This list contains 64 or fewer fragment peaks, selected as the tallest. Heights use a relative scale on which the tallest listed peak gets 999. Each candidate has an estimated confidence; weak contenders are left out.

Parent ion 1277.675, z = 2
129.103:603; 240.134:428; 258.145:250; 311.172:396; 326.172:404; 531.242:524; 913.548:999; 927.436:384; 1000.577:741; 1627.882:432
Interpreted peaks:
913.548  y9+
1000.577  y10+
129.103  a1+
531.242  b5+
1627.882  y17+
240.134  b2-H2O+
326.172  internal DPL
311.172  b3-H2O+
927.436  b9+
258.145  b2+
Putative peptide: (+57.02)-VTASDPLDALGSEGALSPGGLTSLLR
Confidence: tentative, 40%

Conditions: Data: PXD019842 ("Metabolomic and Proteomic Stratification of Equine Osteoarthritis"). The sample was prepared from Equus caballus. Proteins were subjected to digestion with trypsin. The mass spectrometer was Q Exactive.